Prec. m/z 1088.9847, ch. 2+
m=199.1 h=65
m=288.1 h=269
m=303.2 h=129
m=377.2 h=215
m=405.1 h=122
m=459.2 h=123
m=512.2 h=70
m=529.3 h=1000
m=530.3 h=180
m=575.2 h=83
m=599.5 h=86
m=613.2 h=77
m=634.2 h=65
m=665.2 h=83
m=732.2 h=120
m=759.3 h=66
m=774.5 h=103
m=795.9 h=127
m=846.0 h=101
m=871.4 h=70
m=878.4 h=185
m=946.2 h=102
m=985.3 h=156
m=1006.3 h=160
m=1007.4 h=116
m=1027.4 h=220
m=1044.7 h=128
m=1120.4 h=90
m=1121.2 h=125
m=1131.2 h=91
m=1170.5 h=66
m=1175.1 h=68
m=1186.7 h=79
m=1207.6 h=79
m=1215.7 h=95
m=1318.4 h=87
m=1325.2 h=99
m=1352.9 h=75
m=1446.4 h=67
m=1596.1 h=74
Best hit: FTGVVYNEM[+15.9949]NGAFSDPEQR
ID confidence: good, 90%
Molecular formula: C94H137N25O33S | Precursor mass error: +0.8 ppm | Intensity explained: 50% | Cleavages seen: 8 of 18 | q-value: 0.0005 | Source protein: Peptidase M16C associated (Tery_1179, Q116N7) | Residues: 167-185 | Species: Trichodesmium erythraeum | Precursor neutral mass: 2175.955 Da | Order not shown by the fragments: F1-V4, V5-E8, G11-A12, S14-D15, P16-E17, Q18-R19
Ions assigned:
m=199.1 h=65 unassigned
m=288.1 h=269 b3-H2O
m=303.2 h=129 y2
m=377.2 h=215 a4
m=405.1 h=122 b4
m=459.2 h=123 unassigned
m=512.2 h=70 y4-NH3
m=529.3 h=1000 y4
m=530.3 h=180 y4+i
m=575.2 h=83 unassigned
m=599.5 h=86 unassigned
m=613.2 h=77 unassigned
m=634.2 h=65 y11^2
m=665.2 h=83 unassigned
m=732.2 h=120 unassigned
m=759.3 h=66 unassigned
m=774.5 h=103 unassigned
m=795.9 h=127 unassigned
m=846.0 h=101 unassigned
m=871.4 h=70 unassigned
m=878.4 h=185 y7
m=946.2 h=102 unassigned
m=985.3 h=156 unassigned
m=1006.3 h=160 y9
m=1007.4 h=116 y9+i
m=1027.4 h=220 unassigned
m=1044.7 h=128 unassigned
m=1120.4 h=90 y10
m=1121.2 h=125 unassigned
m=1131.2 h=91 unassigned
m=1170.5 h=66 unassigned
m=1175.1 h=68 unassigned
m=1186.7 h=79 unassigned
m=1207.6 h=79 unassigned
m=1215.7 h=95 unassigned
m=1318.4 h=87 unassigned
m=1325.2 h=99 unassigned
m=1352.9 h=75 unassigned
m=1446.4 h=67 b13
m=1596.1 h=74 unassigned

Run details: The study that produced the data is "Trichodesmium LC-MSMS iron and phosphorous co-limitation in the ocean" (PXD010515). The sample originates from Trichodesmium erythraeum IMS101. Proteins were digested with trypsin. The instrument in this experiment was Orbitrap Fusion. MS2 resolution: low (0.5 m/z tolerance).